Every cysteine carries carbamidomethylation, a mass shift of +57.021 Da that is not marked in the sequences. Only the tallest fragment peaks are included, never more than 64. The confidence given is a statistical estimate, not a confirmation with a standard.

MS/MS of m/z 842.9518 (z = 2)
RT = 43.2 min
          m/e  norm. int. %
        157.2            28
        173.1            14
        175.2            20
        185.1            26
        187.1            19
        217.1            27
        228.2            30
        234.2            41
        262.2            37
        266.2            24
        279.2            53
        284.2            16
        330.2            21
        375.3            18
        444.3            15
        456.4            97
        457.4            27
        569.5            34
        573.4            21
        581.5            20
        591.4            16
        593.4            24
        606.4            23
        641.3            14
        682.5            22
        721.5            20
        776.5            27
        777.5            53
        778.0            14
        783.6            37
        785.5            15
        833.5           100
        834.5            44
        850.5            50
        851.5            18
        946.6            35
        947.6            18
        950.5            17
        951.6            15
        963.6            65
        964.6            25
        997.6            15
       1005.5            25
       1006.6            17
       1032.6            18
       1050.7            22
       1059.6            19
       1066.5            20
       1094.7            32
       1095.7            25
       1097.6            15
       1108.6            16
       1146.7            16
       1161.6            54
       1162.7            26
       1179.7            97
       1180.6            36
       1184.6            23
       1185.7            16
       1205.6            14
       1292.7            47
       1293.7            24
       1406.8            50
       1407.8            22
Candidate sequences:
* AISAIHQEISEINFI (confidence 99%)
Mods: none
Calculated monoisotopic mass: 1683.8832 Da
Precursor error: +3.5 ppm
Bonds covered: 11 of 14
From protein: Aspartate/glutamate/uridylate kinase (Nmar_0193, A9A1W8)
Measured neutral mass: 1683.889 Da
Ions assigned: [(157.2, "a2"), (185.1, "b2"), (279.2, "y2"), (375.3, "y3-H2O"), (456.4, "b5"), (457.4, "b5 13C"), (593.4, "b6"), (606.4, "y10-H2O^2"), (721.5, "b7"), (777.5, "b14^2"), (850.5, "b8"), (851.5, "b8 13C"), (946.6, "b9-NH3"), (963.6, "b9"), (964.6, "y8"), (1032.6, "b10-H2O"), (1050.7, "b10"), (1161.6, "b11-H2O"), (1179.7, "b11"), (1180.6, "b11 13C"), (1292.7, "b12"), (1293.7, "b12 13C"), (1406.8, "b13"), (1407.8, "b13 13C")]

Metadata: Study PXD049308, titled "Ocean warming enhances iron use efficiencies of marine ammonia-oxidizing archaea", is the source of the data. The sample derives from Nitrosopumilus maritimus SCM1. Sample conditions: strain: SCM1; material: whole cells; medium: trace metal clean medium with 1 mM ammonia. Digest: trypsin. Source instrument: Orbitrap Fusion. MS2 resolution: low (0.5 m/z tolerance).